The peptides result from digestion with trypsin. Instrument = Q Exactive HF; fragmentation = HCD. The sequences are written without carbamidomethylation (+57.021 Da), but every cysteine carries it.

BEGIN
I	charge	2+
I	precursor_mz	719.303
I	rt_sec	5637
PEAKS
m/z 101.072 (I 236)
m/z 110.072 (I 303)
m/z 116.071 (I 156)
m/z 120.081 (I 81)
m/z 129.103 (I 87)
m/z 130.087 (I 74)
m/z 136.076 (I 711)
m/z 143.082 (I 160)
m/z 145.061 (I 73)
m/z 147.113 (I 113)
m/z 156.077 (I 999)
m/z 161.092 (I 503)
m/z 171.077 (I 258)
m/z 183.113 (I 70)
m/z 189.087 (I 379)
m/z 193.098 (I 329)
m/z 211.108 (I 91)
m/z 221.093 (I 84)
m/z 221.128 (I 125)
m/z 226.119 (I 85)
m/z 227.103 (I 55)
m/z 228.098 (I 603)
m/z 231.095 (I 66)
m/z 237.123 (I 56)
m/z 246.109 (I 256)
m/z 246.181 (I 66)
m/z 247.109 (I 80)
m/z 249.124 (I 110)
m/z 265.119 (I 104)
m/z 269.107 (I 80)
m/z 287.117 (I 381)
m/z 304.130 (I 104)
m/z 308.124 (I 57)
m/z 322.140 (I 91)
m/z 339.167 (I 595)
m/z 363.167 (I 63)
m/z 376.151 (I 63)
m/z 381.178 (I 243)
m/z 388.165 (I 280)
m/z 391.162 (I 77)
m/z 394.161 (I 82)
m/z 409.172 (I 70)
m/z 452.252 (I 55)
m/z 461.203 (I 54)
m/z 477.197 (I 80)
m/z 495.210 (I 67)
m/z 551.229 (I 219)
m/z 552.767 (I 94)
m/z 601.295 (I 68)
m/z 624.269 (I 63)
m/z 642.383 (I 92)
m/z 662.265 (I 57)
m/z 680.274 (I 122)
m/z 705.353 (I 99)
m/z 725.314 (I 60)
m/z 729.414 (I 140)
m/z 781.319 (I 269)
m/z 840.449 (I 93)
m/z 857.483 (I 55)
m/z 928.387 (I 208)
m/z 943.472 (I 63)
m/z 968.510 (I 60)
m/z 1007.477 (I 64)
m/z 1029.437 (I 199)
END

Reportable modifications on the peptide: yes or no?
No reportable modification.

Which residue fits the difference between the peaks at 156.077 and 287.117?
The spacing comes out at 131.040. That corresponds to methionine (M), residue mass 131.040.

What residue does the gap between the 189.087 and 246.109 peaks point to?
Gap 57.022: glycine (G), residue mass 57.021.

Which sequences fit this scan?
- TSGYTFTEYTMH (confidence 99%)

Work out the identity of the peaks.
y1 156.077; y2 287.117; y3 388.165; y4 551.229; y5 680.274; y6 781.319; y6²⁺ 391.162; y7 928.387; y8 1029.437; b2 189.087; b3 246.109; b4 409.172; y2-H2O 269.107; y5-H2O 662.265; b2-H2O 171.077; b3-H2O 228.098; a2 161.092; a4 381.178; int. SG 145.061; int. GY-CO 193.098; int. GY 221.093; int. TF-CO 221.128; int. YT-CO 237.123; int. YT-H2O 247.109; int. TF 249.124; int. YT 265.119; int. GYT-H2O 304.130; int. SGY 308.124; int. GYT 322.140; int. TEY-H2O 376.151; int. TEY 394.161; int. TEYT 495.210; imm. H 110.072; imm. F 120.081; imm. Y 136.076

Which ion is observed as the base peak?
The peak at m/z 156.077 is y1: the last residue (H), charge 1+.

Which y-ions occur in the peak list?
y1, y2, y3, y4, y5, y6, y7 and y8.

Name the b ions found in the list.
b2, b3 and b4.

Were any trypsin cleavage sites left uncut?
None.